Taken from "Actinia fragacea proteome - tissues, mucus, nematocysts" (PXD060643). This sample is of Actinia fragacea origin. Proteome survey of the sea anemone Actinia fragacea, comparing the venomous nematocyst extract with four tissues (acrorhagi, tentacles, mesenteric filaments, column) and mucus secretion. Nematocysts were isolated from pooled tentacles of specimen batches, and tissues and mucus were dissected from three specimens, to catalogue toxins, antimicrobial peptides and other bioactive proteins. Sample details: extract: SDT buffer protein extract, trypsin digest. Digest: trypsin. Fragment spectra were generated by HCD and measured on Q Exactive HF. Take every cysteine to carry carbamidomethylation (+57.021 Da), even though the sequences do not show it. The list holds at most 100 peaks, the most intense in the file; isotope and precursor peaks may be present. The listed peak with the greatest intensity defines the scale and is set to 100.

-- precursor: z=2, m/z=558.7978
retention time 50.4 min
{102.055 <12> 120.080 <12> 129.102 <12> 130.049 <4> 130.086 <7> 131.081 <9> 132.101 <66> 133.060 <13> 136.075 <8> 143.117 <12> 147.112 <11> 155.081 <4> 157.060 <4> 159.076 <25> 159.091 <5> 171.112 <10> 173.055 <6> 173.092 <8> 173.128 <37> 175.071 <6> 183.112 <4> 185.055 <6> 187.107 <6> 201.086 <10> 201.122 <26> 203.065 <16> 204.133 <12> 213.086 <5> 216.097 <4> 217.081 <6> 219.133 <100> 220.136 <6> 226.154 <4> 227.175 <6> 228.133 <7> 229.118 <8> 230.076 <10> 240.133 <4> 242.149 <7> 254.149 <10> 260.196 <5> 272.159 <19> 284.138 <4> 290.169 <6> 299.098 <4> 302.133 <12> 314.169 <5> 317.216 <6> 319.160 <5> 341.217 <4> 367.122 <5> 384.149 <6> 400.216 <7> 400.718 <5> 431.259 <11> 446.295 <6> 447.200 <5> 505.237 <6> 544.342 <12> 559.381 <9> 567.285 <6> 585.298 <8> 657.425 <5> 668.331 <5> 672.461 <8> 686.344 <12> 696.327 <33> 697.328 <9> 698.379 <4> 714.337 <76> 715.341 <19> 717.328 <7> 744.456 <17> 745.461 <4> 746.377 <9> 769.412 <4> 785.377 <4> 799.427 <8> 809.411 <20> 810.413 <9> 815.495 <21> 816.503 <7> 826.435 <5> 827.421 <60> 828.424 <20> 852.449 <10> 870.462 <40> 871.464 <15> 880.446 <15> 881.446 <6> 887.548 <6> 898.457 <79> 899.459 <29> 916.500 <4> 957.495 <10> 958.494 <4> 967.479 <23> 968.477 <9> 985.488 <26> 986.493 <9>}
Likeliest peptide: EALRDEIASL 99%
Chemical formula: C47H81N13O18
Explained intensity: 63%
Protein: Major antigen-like (LOC116302485, A0A6P8ILG1)
Order taken from the database: E1-A2, R4-D5
Explained peaks:
- 219.133: y2
- 898.457: b8
- 714.337: b6
- 132.101: y1
- 827.421: b7
- 870.462: a8
- 696.327: b6-H2O
- 899.459: b8 iso1
- 201.122: y2-H2O
- 985.488: b9
- 159.076: AS internal
- 967.479: b9-H2O
- 828.424: b7 iso1
- 809.411: b7-H2O
- 715.341: b6 iso1
- 272.159: y3-H2O
- 880.446: b8-H2O
- 871.464: a8 iso1
- 102.055: a1
- 686.344: a6
- 201.086: b2
- 957.495: a9
- 697.328: b6-H2O iso1
- 810.413: b7-H2O iso1
- 968.477: b9-H2O iso1
- 131.081: AS-CO internal
- 986.493: b9 iso1
- 173.092: a2
- 585.298: b5
- 799.427: a7
- 567.285: b5-H2O
- 220.136: y2 iso1
- 290.169: y3
- 881.446: b8-H2O iso1
- 314.169: b3
- 916.500: y8
- 958.494: a9 iso1